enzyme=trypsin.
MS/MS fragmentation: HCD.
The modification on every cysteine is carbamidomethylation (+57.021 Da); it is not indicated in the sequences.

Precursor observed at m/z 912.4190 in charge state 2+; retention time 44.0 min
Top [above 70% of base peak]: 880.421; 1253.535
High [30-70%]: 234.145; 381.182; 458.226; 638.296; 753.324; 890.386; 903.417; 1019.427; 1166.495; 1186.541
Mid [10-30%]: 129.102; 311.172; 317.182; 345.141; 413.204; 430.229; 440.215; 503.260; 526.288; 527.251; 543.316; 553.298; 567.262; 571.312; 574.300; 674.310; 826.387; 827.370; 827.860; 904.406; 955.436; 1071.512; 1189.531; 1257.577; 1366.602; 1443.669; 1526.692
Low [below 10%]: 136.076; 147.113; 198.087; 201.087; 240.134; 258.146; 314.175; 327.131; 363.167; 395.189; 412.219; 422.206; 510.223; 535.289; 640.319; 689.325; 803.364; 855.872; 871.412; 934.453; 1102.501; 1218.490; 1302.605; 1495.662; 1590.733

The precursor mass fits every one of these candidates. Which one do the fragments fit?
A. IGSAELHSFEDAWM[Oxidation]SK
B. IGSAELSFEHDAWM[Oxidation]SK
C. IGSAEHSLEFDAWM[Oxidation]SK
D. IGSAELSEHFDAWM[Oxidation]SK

Final answer: B, IGSAELSFEHDAWM[Oxidation]SK.

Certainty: confident
Ions assigned:
ion	m/z
y1+	147.113
y2+	234.145
y3+	381.182
y4+	567.262
y5+	638.296
y6+	753.324
y7+	890.386
y8+	1019.427
y8++	510.223
y9+	1166.495
y10+	1253.535
y11+	1366.602
y12+	1495.662
y14++	827.370
y15++	855.872
b3+	258.146
b5+	458.226
b6+	571.312
b9+	934.453
b10+	1071.512
b11+	1186.541
b12+	1257.577
b13+	1443.669
y1-H2O+	129.102
y3-CH4SO+	317.182
y3-H2O+	363.167
y4-CH4SO+	503.260
y5-CH4SO+	574.300
y6-CH4SO+	689.325
y7-CH4SO+	826.387
y8-CH4SO+	955.436
y9-CH4SO+	1102.501
y10-CH4SO+	1189.531
b3-H2O+	240.134
b4-H2O+	311.172
b5-H2O+	440.215
b6-H2O+	553.298
b10-H2O++	527.251
b14-CH4SO+	1526.692
a5+	430.229
a6+	543.316
precursor-CH4SO++	880.421
precursor-H2O++	903.417
int AE	201.087
int AEL	314.175
int GSAE	345.141